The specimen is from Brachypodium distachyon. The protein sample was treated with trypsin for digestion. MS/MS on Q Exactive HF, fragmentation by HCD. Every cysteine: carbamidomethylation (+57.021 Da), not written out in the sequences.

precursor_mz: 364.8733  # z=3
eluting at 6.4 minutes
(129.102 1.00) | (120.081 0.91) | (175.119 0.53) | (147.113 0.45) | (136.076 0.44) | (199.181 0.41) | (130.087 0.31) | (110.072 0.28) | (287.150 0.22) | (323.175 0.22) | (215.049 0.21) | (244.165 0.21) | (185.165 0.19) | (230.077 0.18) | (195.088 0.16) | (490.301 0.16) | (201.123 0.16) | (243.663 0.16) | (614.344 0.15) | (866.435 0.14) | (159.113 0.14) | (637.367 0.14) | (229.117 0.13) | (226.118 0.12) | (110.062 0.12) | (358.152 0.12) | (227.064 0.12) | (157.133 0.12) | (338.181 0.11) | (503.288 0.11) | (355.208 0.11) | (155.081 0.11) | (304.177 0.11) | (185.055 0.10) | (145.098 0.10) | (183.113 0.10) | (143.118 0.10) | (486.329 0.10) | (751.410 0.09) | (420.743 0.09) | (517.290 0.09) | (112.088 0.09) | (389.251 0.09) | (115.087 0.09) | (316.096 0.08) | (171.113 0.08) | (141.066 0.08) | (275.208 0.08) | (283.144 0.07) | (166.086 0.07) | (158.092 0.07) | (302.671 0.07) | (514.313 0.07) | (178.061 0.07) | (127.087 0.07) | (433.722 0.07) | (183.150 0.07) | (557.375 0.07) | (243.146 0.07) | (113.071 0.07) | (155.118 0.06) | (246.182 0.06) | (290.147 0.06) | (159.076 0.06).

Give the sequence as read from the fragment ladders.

The precursor ion at m/z 364.8733 carries charge 3+, so its neutral mass is 1091.598 Da.

From a start of water plus a proton (19.018), the y ions read from the C-terminal end:
y1 147.113: +128.095 = K
y2 275.208: +128.095 = K
y3 389.251: +114.043 = N
y4 490.301: +101.050 = T
y5 637.367: +147.066 = F
y6 751.410: +114.043 = N
y7 866.435: +115.025 = D
The last y ion falls 226.17 short of MH+, which corresponds to perhaps L/I + L/I

The steps fix <gap 226.17>DNFTNKK, where a mass stands for residues that they leave open.

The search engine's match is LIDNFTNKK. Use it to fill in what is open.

Gap 226.17 -> LI (226.168)
Calculated mass 1091.598 Da; observed 1091.598 Da.

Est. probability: 99%
Annotation: 129.10 (y1-H2O), 120.08 (Imm-F), 147.11 (y1), 199.18 (a2), 130.09 (y1-NH3), 490.30 (y4), 866.44 (y7), 637.37 (y5), 751.41 (y6), 389.25 (y3), 275.21 (y2), 433.72 (y7^2)